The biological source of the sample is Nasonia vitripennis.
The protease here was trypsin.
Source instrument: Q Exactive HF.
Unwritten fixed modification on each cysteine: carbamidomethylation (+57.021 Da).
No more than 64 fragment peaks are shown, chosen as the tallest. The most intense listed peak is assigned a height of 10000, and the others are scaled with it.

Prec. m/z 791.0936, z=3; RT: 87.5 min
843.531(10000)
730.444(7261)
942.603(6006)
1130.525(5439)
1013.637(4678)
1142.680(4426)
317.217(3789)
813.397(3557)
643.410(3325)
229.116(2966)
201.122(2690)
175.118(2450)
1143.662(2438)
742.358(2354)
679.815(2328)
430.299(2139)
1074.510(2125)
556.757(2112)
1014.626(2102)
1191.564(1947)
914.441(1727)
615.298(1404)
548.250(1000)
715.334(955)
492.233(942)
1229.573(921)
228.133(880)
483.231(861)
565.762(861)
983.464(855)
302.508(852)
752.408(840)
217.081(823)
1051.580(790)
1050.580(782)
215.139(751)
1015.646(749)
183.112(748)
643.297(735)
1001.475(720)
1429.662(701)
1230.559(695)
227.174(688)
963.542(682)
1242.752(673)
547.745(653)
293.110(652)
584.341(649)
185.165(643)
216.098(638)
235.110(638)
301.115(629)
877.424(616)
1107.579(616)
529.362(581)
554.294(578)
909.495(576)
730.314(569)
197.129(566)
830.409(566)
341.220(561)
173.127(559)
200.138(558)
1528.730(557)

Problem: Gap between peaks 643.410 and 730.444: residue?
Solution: The gap equals 87.034 and corresponds to serine (S), which has a residue mass of 87.032.

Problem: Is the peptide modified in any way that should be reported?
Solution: No.

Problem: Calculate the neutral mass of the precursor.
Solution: Applying (m/z − 1.00728) × 3 yields 2370.259 Da.

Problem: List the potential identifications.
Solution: WRGENVATSEVEAVISNVIGLK 99%

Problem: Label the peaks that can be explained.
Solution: y(8) 843.531, y(7) 730.444, y(9) 942.603, b(10) 1130.525, y(10) 1013.637, y(11) 1142.680, y(3) 317.217, b(7) 813.397, y(6) 643.410, int EV 229.116, int IS 201.122, b(6) 742.358, b(12)^2 679.815, y(4) 430.299, b(10)-H2O^2 556.757, b(8) 914.441, b(11)^2 615.298, b(13)^2 715.334, b(9)-H2O^2 492.233, b(11) 1229.573, b(10)^2 565.762, b(9)-H2O 983.464, int SE 217.081, int IS-H2O 183.112, b(5) 643.297, b(9) 1001.475, b(13) 1429.662, int GEN 301.115, y(5) 529.362, int IS-CO 173.127, b(14) 1528.730

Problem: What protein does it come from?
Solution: Very long-chain fatty acid transport protein (100119540, A0A7M7H2M5), residues 498 to 519.